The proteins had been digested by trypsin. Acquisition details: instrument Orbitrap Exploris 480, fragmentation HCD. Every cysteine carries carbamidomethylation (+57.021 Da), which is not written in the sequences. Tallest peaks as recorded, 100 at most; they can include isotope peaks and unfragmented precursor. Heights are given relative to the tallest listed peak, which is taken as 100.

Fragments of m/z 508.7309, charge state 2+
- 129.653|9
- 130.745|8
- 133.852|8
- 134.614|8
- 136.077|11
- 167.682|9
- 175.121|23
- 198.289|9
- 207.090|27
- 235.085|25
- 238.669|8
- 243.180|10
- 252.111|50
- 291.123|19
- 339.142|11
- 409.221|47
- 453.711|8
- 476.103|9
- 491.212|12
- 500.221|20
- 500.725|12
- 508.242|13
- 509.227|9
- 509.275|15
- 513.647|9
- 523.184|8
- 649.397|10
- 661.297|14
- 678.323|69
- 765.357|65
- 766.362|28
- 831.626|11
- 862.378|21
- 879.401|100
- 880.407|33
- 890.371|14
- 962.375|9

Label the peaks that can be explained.
y1 +R	175.121
y3 +YA	409.221
y6 +PGD	678.323
y7 +S	765.357
y8 +N	879.401
b2 +HN	252.111
b3 +S	339.142
y6-NH3	661.297
y8-NH3	862.378
b2-NH3	235.085
p-NH3++	500.221
Imm-Y	136.077
p-NH3++ M+1	500.725
y7 M+1	766.362
y8 M+1	880.407

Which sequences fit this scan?
HNSPGDYAR, probability 99%